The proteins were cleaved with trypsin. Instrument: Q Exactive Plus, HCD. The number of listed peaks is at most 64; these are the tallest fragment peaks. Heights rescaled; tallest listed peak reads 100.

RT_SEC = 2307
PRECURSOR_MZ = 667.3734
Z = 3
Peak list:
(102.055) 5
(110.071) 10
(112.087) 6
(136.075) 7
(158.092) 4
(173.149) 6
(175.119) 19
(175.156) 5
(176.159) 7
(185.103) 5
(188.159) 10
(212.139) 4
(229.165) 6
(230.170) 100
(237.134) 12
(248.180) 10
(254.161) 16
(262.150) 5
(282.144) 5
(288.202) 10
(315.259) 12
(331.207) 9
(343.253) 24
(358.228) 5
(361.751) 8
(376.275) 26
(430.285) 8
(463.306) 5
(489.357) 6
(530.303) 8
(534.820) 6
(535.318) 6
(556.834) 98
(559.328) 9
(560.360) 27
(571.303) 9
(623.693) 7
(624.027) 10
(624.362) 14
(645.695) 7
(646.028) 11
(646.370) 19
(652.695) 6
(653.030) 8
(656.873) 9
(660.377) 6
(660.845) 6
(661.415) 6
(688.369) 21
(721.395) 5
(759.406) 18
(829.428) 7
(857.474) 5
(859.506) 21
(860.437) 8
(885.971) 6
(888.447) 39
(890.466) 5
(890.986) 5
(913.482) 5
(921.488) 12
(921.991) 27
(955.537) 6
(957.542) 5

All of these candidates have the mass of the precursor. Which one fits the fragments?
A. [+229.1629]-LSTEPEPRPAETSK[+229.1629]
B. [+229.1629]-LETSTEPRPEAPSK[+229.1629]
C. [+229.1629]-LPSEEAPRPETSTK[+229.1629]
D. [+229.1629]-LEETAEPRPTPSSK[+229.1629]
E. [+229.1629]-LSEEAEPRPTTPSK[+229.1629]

E = [+229.1629]-LSEEAEPRPTTPSK[+229.1629]. Matching the b and y ions to the spectrum gives 6 for A, 7 for B, 3 for C, 4 for D and 16 for E.

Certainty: confident, 99%
Ions assigned: immonium E (102.055), immonium R-NH3 (112.087), intact tag (230.170), int PR (254.161), a1 (315.259), y4^2+ (331.207), b1 (343.253), y1 (376.275), b2 (430.285), y2 (463.306), y8^2+ (556.834), b3 (559.328), y3 (560.360), b8^2+ (571.303), y10^2+ (656.873), a4 (660.377), b4 (688.369), y11^2+ (721.395), b5 (759.406), y13^2+ (829.428), y6 (859.506), b6 (888.447)